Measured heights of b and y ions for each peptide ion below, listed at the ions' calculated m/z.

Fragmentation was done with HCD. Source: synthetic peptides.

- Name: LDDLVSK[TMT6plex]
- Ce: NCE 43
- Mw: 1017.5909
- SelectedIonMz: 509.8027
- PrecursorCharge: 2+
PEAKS
#1 (229.118;320) "b2+"
#2 (344.145;719) "b3+"
#3 (376.276;270) "y1+"
#4 (457.229;10) "b4+"
#5 (463.308;999) "y2+"
#6 (562.376;400) "y3+"
#7 (675.460;50) "y4+"
#8 (790.487;40) "y5+"
#9 (905.514;20) "y6+"

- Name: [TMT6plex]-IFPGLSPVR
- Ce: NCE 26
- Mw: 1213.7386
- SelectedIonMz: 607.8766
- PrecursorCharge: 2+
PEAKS
#1 (175.119;559) "y1+"
#2 (343.254;989) "b1+"
#3 (371.240;90) "y3+"
#4 (458.272;40) "y4+"
#5 (490.323;839) "b2+"
#6 (587.375;70) "b3+"
#7 (628.378;70) "y6+"
#8 (644.397;60) "b4+"
#9 (725.430;829) "y7+"
#10 (757.481;210) "b5+"
#11 (844.513;549) "b6+"
#12 (872.499;999) "y8+"
#13 (1040.634;430) "b8+"

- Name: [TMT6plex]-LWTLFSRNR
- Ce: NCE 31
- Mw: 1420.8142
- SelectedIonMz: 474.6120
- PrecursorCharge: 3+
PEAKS
#1 (175.119;390) "y1+"
#2 (266.651;60) "y4++"
#3 (289.162;110) "y2+"
#4 (340.185;100) "y5++"
#5 (343.254;230) "b1+"
#6 (396.727;70) "y6++"
#7 (445.263;30) "y3+"
#8 (447.251;70) "y7++"
#9 (529.334;320) "b2+"
#10 (532.295;140) "y4+"
#11 (540.291;400) "y8++"
#12 (567.337;200) "b7++"
#13 (624.359;370) "b8++"
#14 (630.381;999) "b3+"
#15 (679.363;150) "y5+"
#16 (743.465;529) "b4+"
#17 (792.448;40) "y6+"
#18 (890.534;60) "b5+"
#19 (893.495;40) "y7+"
#20 (977.566;20) "b6+"
#21 (1079.574;20) "y8+"

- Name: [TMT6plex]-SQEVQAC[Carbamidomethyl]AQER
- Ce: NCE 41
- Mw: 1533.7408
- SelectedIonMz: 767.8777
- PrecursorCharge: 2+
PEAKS
#1 (175.119;999) "y1+"
#2 (304.162;110) "y2+"
#3 (317.202;440) "b1+"
#4 (432.220;70) "y3+"
#5 (445.261;320) "b2+"
#6 (503.257;150) "y4+"
#7 (574.303;989) "b3+"
#8 (663.288;120) "y5+"
#9 (673.372;549) "b4+"
#10 (734.325;150) "y6+"
#11 (801.430;450) "b5+"
#12 (872.468;230) "b6+"
#13 (961.452;160) "y8+"
#14 (1032.498;80) "b7+"
#15 (1090.495;50) "y9+"
#16 (1103.535;40) "b8+"

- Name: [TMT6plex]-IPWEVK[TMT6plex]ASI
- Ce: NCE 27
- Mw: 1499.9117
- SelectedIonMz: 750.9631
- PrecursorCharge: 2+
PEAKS
#1 (343.254;999) "b1+"
#2 (440.307;10) "b2+"
#3 (579.840;180) "y8++"
#4 (606.381;60) "b6++"
#5 (626.386;10) "b3+"
#6 (641.900;80) "b7++"
#7 (647.429;30) "y4+"
#8 (685.416;80) "b8++"
#9 (746.497;50) "y5+"
#10 (755.429;40) "b4+"
#11 (854.497;20) "b5+"
#12 (875.540;20) "y6+"
#13 (1061.619;20) "y7+"
#14 (1158.672;639) "y8+"

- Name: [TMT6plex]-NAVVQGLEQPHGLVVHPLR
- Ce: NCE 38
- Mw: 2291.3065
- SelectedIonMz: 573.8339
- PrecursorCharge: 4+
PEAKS
#1 (175.119;100) "y1+"
#2 (261.661;20) "y4++"
#3 (288.203;10) "y2+"
#4 (343.210;10) "y9+++"
#5 (344.213;100) "b1+"
#6 (375.561;10) "y10+++"
#7 (385.256;290) "y3+"
#8 (415.250;729) "b2+"
#9 (417.271;10) "y7++"
#10 (445.782;20) "y8++"
#11 (514.319;999) "b3+"
#12 (522.315;140) "y4+"
#13 (562.838;130) "y10++"
#14 (613.387;280) "b4+"
#15 (621.383;80) "y5+"
#16 (691.389;30) "y12++"
#17 (720.452;70) "y6+"
#18 (730.396;10) "b12++"
#19 (741.446;40) "b5+"
#20 (747.931;10) "y13++"
#21 (776.441;90) "y14++"
#22 (786.938;10) "b13++"
#23 (798.467;70) "b6+"
#24 (833.536;30) "y7+"
#25 (840.471;10) "y15++"
#26 (890.557;140) "y8+"
#27 (1027.616;40) "y9+"
#28 (1124.669;130) "y10+"

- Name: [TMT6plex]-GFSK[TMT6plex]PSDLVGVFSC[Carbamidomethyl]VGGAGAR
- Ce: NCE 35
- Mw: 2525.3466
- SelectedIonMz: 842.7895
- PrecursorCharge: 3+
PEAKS
#1 (175.119;130) "y1+"
#2 (287.192;40) "b1+"
#3 (303.178;20) "y3+"
#4 (374.215;10) "y4+"
#5 (431.236;20) "y5+"
#6 (434.260;50) "b2+"
#7 (439.779;130) "b4++"
#8 (488.258;90) "y6+"
#9 (521.292;50) "b3+"
#10 (531.821;30) "b6++"
#11 (587.326;50) "y7+"
#12 (589.335;999) "b7++"
#13 (645.877;260) "b8++"
#14 (695.411;210) "b9++"
#15 (723.922;330) "b10++"
#16 (747.357;60) "y8+"
#17 (773.456;190) "b11++"
#18 (834.389;150) "y9+"
#19 (846.990;80) "b12++"
#20 (878.550;30) "b4+"
#21 (890.506;40) "b13++"
#22 (970.521;30) "b14++"
#23 (981.457;240) "y10+"
#24 (1003.538;20) "y18++"
#25 (1020.055;10) "b15++"
#26 (1047.054;30) "y19++"
#27 (1048.566;20) "b16++"
#28 (1077.077;10) "b17++"
#29 (1080.526;60) "y11+"
#30 (1120.588;30) "y20++"
#31 (1137.547;320) "y12+"
#32 (1141.106;10) "b19++"
#33 (1176.625;60) "b20++"
#34 (1236.615;120) "y13+"
#35 (1290.746;20) "b8+"
#36 (1349.699;250) "y14+"
#37 (1389.814;20) "b9+"
#38 (1464.726;30) "y15+"
#39 (1551.758;10) "y16+"
#40 (1648.811;140) "y17+"

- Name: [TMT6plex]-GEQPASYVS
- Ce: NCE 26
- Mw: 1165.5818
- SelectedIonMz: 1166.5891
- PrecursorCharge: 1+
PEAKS
#1 (287.192;20) "b1+"
#2 (416.234;180) "b2+"
#3 (544.293;799) "b3+"
#4 (623.304;130) "y6+"
#5 (641.346;70) "b4+"
#6 (712.383;320) "b5+"
#7 (751.362;40) "y7+"
#8 (799.415;400) "b6+"
#9 (962.478;689) "b7+"
#10 (1061.547;999) "b8+"